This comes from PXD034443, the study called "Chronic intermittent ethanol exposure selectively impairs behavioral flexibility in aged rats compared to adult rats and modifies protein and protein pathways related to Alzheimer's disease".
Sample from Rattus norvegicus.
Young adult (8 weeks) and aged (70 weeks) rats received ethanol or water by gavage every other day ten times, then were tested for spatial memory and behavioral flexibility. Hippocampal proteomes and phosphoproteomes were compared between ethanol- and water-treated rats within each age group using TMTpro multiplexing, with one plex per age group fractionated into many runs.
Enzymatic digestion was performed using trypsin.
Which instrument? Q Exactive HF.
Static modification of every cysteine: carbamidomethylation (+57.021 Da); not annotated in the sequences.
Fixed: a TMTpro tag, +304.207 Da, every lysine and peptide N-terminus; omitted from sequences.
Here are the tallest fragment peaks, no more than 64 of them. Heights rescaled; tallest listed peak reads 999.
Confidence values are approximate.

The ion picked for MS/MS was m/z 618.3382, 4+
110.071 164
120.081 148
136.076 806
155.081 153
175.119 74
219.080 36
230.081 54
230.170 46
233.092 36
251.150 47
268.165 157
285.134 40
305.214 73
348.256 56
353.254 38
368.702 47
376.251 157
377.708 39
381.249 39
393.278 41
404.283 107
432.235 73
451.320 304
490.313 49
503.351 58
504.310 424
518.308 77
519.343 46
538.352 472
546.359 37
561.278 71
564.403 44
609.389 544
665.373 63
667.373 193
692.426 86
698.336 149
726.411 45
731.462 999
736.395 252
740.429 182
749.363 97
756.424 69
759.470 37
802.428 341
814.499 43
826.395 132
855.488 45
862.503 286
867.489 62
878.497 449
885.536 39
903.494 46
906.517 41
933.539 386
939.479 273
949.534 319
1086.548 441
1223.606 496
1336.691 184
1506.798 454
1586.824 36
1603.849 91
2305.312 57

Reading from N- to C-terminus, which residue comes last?
That is arginine (R).

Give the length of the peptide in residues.
18 residues.

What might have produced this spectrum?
{"AQYSLPGILHFLQHEWAR": 0.99}

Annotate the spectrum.
175.119 y1 | 432.235 y3 | 561.278 y4 | 698.336 y5 | 826.395 y6 | 939.479 y7 | 1086.548 y8 | 1223.606 y9 | 1336.691 y10 | 1506.798 y12 | 1603.849 y13 | 802.428 y13++ | 376.251 b1 | 504.310 b2 | 667.373 b3 | 867.489 b5 | 1586.824 y13-NH3 | 736.395 b4-H2O | 878.497 b13-NH3++ | 348.256 a1 | 155.081 internal-PG | 251.150 internal-LH | 268.165 internal-LPG | 285.134 internal-HF | 381.249 internal-LPGI | 518.308 internal-PGILH | 665.373 internal-PGILHF | 110.071 H immonium | 120.081 F immonium | 136.076 Y immonium | 305.214 whole tag

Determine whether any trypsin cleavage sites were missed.
No, none.

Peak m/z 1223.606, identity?
m/z 1223.606 is labelled y9, which refers to the last 9 residues (HFLQHEWAR), charge 1+.

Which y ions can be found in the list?
y1, y3, y4, y5, y6, y7, y8, y9, y10, y12 and y13.

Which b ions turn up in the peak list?
b1, b2, b3 and b5.